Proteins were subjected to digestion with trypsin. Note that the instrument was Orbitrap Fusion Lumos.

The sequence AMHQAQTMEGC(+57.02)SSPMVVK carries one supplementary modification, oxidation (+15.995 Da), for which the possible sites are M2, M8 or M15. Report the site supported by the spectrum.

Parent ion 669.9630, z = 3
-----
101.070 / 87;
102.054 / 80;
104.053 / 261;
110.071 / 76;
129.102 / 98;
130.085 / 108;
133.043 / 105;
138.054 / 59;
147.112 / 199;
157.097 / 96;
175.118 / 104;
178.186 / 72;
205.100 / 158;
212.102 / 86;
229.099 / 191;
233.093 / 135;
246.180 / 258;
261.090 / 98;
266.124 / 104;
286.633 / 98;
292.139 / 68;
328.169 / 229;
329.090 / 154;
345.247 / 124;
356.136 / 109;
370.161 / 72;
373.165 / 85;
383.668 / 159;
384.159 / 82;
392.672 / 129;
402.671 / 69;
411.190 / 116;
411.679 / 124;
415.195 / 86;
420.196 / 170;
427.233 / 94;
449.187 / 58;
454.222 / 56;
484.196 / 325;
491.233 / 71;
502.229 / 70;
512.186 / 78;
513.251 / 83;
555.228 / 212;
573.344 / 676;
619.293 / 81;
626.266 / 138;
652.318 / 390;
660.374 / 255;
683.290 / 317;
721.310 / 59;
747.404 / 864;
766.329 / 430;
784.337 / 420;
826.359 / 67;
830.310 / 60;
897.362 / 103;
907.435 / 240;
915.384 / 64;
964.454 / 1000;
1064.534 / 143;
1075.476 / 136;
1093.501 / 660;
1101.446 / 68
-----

What is seen for b4 at 484.196, b6 at 683.290 and b7 at 784.337 fits M2 and does not fit M8. For y5 at 573.344, y7 at 747.404 and y9 at 964.454, M2 gives a match and placement on M15 gives none. The peptide is AM(+15.99)HQAQTMEGC(+57.02)SSPMVVK; the site is M2.

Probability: 0.99
Interpreted peaks:
147.112  y1
246.180  y2
345.247  y3
573.344  y5
660.374  y6
747.404  y7
907.435  y8
454.222  y8++
964.454  y9
1093.501  y10
356.136  b3
484.196  b4
555.228  b5
683.290  b6
784.337  b7
392.672  b7++
915.384  b8
1101.446  b10
129.102  y1-H2O
130.085  y1-NH3
1075.476  y10-H2O
292.139  b3-CH4SO
420.196  b4-CH4SO
491.233  b5-CH4SO
619.293  b6-CH4SO
766.329  b7-H2O
383.668  b7-H2O++
384.159  b7-NH3++
897.362  b8-H2O
449.187  b8-H2O++
205.100  TM-CO internal
229.099  PM internal
233.093  TM internal
261.090  ME internal
266.124  HQ internal
328.169  PMV internal
427.233  PMVV internal
101.070  imm(Q)
102.054  imm(E)
104.053  imm(M)
110.071  imm(H)
133.043  imm(C(cam))